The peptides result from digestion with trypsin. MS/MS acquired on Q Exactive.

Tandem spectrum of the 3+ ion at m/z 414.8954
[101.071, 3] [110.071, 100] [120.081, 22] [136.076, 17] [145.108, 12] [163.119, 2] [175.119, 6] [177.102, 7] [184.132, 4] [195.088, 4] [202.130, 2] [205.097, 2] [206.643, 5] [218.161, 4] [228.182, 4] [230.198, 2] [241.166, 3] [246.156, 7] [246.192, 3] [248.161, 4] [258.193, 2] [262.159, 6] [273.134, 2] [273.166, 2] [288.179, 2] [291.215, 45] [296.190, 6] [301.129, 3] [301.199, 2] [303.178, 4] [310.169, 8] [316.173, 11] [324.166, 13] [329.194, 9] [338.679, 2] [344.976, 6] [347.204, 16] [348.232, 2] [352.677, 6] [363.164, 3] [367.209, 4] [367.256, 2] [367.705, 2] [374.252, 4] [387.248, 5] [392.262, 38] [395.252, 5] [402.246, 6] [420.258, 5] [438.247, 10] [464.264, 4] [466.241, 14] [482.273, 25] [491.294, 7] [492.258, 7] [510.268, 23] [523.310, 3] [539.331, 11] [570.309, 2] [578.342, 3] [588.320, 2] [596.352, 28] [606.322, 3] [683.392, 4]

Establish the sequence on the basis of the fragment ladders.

The precursor ion at m/z 414.8954 carries charge 3+, so its neutral mass is 1241.664 Da.

y series, read from the C-terminus, starting from water plus a proton (19.018):
y1 291.215: +272.197 = K(+144.10)
y2 392.262: +101.047 = T
y3 539.331: +147.069 = F
y4 596.352: +57.021 = G
End of the y ladder to MH+: 646.32 = an unassigned stretch

From the N-terminus, the b series, with one proton (1.007) as its origin:
b1 246.156: +245.149 = T with the terminal +144.10
b2 347.204: +101.048 = T
b3 510.268: +163.064 = Y

From b 510.268, y 596.352 and the neutral mass: 137.06 = H

Match = (itraq4)-TTYHGFTK(itraq4), mass (calc.) = 1241.665 Da.

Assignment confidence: 0.99
Fragment assignments:
110.07: immonium H
291.22: y1
392.26: y2
596.35: y4
482.27: a3
510.27: b3
120.08: immonium F
136.08: immonium Y
347.20: b2
324.17: b4^2+
145.11: tag ion
539.33: y3
329.19: b2-H2O
492.26: b3-H2O
177.10: internal GF-CO
246.16: b1
352.68: b5^2+
374.25: y2-H2O
367.21: y5^2+
218.16: a1
195.09: internal HG
578.34: y4-H2O
301.13: internal YH
273.13: internal YH-CO
205.10: internal GF